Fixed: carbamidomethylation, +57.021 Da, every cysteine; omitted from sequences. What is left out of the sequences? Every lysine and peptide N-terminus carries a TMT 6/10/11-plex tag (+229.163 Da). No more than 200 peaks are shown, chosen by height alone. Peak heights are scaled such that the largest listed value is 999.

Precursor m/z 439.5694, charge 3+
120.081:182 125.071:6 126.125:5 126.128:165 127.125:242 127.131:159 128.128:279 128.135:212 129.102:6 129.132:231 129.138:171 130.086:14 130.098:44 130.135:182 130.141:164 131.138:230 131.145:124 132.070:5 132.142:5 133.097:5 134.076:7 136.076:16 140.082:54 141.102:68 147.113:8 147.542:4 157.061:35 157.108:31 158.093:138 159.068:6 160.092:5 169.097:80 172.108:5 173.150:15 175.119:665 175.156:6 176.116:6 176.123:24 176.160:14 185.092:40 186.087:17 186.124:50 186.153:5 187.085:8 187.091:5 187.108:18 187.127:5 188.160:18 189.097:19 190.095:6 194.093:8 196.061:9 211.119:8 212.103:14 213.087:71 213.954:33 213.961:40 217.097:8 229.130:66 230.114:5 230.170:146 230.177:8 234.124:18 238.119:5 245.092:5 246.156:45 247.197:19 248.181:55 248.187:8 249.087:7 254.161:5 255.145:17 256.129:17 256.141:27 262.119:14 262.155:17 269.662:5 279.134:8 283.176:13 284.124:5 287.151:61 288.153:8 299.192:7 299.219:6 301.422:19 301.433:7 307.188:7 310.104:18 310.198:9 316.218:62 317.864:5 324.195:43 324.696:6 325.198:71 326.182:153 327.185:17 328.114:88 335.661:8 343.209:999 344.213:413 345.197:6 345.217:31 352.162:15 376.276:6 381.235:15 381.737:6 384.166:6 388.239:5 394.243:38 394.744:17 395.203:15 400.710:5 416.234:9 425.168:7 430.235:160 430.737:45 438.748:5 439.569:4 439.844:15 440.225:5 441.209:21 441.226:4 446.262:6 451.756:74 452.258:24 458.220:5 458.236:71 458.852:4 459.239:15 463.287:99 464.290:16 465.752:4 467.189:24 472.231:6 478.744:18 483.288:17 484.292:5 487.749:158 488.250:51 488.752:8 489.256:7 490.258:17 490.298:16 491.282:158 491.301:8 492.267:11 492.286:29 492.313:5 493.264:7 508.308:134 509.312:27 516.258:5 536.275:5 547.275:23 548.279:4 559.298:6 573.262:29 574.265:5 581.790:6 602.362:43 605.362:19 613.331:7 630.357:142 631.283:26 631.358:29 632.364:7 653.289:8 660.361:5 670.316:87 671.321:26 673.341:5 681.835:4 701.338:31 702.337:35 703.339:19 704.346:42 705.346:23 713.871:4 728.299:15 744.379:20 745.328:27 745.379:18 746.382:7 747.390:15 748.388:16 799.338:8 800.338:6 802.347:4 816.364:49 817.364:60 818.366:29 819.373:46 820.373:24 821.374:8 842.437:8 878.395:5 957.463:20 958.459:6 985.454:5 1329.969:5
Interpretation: NFRPDDPAR
Probability correct: 0.99
Formula: C54[13C]4H90N17[15N]O17 | Precursor mass error: +2.1 ppm | Intensity explained: 76% | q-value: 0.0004 | Protein match: Dynamin-1 (Dnm1, P39053) | Residues: 316-324 | Taxon: Mus musculus | Neutral mass: 1315.686 Da
Fragment annotation: 120.081: Imm-F, 126.125: reporter ion, 126.128: reporter ion, 127.125: reporter ion, 127.131: reporter ion, 128.128: reporter ion, 128.135: reporter ion, 129.132: reporter ion, 129.138: reporter ion, 130.135: reporter ion, 130.141: reporter ion, 131.138: reporter ion, 131.145: reporter ion, 132.142: reporter ion isotope, 141.102: PA-CO internal, 157.108: y1-H2O, 158.093: y1-NH3, 169.097: PA internal, 172.108: y3^2, 175.119: y1, 176.123: y1 isotope, 185.092: PD-CO internal, 213.087: PD internal, 229.130: y2-NH3, 230.170: tag ion, 246.156: y2, 254.161: RP internal, 284.124: DPA internal, 316.218: a1, 324.195: b3^2, 324.696: b3^2 isotope, 325.198: y3-H2O, 326.182: y3-NH3, 327.185: y3-NH3 isotope, 328.114: PDD internal, 335.661: y6^2, 343.209: y3, 344.213: y3 isotope, 345.217: y3 2nd isotope, 425.168: PDDP internal, 430.235: b5^2, 430.737: b5^2 isotope, 439.569: precursor^3, 440.225: y4-H2O, 441.209: y4-NH3, 458.236: y4, 459.239: y4 isotope, 463.287: a2, 464.290: a2 isotope, 478.744: b6-H2O^2, 487.749: b6^2, 488.250: b6^2 isotope, 488.752: b6^2 2nd isotope, 489.256: b6^2 3rd isotope, 491.282: b2, 492.286: b2 isotope, 516.258: FRPD internal, 536.275: b7^2, 573.262: y5, 574.265: y5 isotope, 630.357: b3-NH3, 631.358: b3-NH3 isotope, 632.364: b3-NH3 2nd isotope, 653.289: y6-NH3, 670.316: y6, 671.321: y6 isotope, 842.437: b5-NH3, 957.463: b6-NH3, 958.459: b6-NH3 isotope

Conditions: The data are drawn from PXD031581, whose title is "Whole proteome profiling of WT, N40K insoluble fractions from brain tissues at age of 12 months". The sample is from Mus musculus. Cleaved with trypsin. These are HCD spectra acquired on Q Exactive HF.